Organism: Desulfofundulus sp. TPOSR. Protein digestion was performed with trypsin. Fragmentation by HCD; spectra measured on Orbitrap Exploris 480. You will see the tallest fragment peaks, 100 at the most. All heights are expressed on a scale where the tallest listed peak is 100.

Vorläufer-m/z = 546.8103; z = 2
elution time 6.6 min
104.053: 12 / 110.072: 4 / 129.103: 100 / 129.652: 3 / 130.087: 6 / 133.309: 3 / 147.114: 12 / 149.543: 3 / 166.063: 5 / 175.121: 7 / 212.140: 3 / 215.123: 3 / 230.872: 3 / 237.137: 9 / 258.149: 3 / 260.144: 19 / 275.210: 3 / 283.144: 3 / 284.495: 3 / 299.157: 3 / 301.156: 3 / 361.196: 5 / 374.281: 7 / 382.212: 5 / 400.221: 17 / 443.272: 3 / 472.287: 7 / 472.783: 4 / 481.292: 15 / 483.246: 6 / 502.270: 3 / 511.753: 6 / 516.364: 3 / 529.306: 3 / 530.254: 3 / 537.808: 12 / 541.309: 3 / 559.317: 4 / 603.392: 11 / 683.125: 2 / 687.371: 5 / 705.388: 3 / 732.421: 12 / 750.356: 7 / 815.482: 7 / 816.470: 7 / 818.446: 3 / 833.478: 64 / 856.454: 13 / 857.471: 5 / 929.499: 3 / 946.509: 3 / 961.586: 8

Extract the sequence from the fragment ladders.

Given a precursor m/z of 546.8103 and a charge of 2+, the neutral mass equals 1091.606 Da.

With water plus a proton (19.018) as the starting point, the y ladder from the C-terminus reads:
y1 147.114: +128.096 = K
y 516.364: +369.250 = a gap (residues unknown)
y 603.392: +87.028 = S
y 732.421: +129.029 = E
y 833.478: +101.057 = T
y 961.586: +128.108 = K
The gap from the last y ion to the whole peptide (MH+) is 131.03, which corresponds to M

Start at 1.007 (a proton) and follow the b series from the N-terminus:
b2 260.144: +259.137 = a gap consistent with K + M
b3 361.196: +101.052 = T
b 818.446: +457.250 = a gap (residues unknown)
b 946.509: +128.063 = Q
Whole peptide (MH+, less water) minus the last b ion: 128.09 = K

b 818.446 plus y 516.364 differs from the neutral mass plus two protons by 241.19 = a gap consistent with K + L/I

Combined: MKTES<241.19>QK. These steps give only the mass of each gap.

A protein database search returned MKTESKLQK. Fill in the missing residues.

241.19 Da is KL, whose residues add up to 241.179.
Its calculated mass is 1091.601 Da, and the precursor gives 1091.606.

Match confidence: firm, 99%
Annotated peaks: [(129.103, "y1-H2O"), (833.478, "y7"), (260.144, "b2"), (481.292, "y8++"), (104.053, "imm(M)"), (732.421, "y6"), (147.114, "y1"), (537.808, "precursor-H2O++"), (603.392, "y5"), (961.586, "y8"), (815.482, "y7-H2O"), (472.287, "y8-H2O++"), (130.087, "y1-NH3"), (361.196, "b3"), (472.783, "y8-NH3++"), (818.446, "b7"), (516.364, "y4"), (258.149, "y2-NH3"), (946.509, "b8"), (929.499, "b8-NH3")]